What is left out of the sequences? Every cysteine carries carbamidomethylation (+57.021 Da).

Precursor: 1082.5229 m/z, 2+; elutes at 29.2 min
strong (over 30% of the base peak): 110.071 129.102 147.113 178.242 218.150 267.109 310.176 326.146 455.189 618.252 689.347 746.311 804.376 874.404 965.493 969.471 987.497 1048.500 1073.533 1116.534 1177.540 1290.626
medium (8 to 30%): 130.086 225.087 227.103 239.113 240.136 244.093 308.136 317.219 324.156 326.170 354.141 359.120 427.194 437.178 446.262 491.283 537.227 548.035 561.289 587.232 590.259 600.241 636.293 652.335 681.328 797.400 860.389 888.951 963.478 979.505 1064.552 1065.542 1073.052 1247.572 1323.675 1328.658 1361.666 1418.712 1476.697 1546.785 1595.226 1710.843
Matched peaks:
  147.113 y1
  218.150 y2
  317.219 y3
  446.262 y4
  561.289 y5
  689.347 y6
  804.376 y7
  1048.500 y9
  1177.540 y10
  1290.626 y11
  1418.712 y12
  1546.785 y13
  326.146 b3
  455.189 b4
  618.252 b5
  746.311 b6
  874.404 b7
  987.497 b8
  1116.534 b9
  1247.572 b10
  129.102 y1-H2O
  130.086 y1-NH3
  308.136 b3-H2O
  437.178 b4-H2O
  600.241 b5-H2O
  969.471 b8-H2O
  427.194 a4
  590.259 a5
  239.113 int. HE-CO
  244.093 int. DQ
  267.109 int. HE
  354.141 int. SHE
  359.120 int. DQD
  110.071 immonium H
Best candidate: TSHEYQKIEMIDQDEVAK
Posterior probability: 90%
PTMs: none | Theoretical neutral mass: 2163.0154 Da | Mass error: +7.3 ppm | Explained intensity: 63% | Cleavages seen: 15 of 17 | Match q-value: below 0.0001 | Measured neutral mass: 2163.031 Da

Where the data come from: The material is from Prevotella intermedia ATCC 25611 = DSM 20706. Recorded for this sample: strain: ATCC 25611; medium: brain-heart infusion and tryptic soy broth with hemin, vitamin K and cysteine; time: 24 h growth. The protein sample was treated with trypsin for digestion. Instrument = Orbitrap Fusion Lumos.